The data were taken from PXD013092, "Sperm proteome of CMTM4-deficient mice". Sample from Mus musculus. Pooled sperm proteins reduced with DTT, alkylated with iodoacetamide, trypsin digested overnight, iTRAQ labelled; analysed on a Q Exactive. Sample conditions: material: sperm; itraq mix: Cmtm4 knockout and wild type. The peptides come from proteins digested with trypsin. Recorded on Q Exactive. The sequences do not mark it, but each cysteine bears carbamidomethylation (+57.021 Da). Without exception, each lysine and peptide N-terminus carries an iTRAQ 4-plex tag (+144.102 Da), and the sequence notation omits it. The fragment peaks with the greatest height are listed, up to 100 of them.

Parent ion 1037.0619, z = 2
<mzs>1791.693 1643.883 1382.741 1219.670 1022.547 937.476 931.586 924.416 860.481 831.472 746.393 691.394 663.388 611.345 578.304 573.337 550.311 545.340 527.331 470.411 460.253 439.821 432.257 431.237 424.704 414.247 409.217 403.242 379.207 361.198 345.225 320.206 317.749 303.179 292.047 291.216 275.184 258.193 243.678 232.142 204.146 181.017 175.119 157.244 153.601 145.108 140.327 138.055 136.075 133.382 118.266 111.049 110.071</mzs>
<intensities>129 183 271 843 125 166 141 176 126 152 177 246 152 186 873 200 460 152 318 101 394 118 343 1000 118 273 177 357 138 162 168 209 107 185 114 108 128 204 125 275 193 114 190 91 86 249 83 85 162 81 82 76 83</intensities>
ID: SAQFLYPAAQLQHLWR
Conf.: secure
Chemical formula: C95[13C]3H145N26[15N]O23
Theoretical neutral mass: 2072.1078 Da
Precursor mass error: +0.7 ppm
Intensity explained: 57%
Bonds covered: 10 of 15
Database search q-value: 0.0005
From protein: Alpha-mannosidase 2C1 (Man2c1, Q91W89)
Position in protein: 553-568
Organism: Mus musculus
Residues whose order the peaks leave open: P7-A8, A9-Q12, H13-L14
Explained peaks: {"431.24": "b_3", "578.30": "b_4", "1219.67": "y_10", "550.31": "a_4", "460.25": "int. AQFL", "403.24": "a_3", "232.14": "b_1", "1382.74": "y_11", "145.11": "intact tag", "691.39": "b_5", "204.15": "a_1", "175.12": "y_1", "611.35": "y_4", "303.18": "b_2", "361.20": "y_2", "136.08": "immonium Y", "379.21": "int. LQH", "275.18": "a_2", "1022.55": "b_8", "110.07": "immonium H"}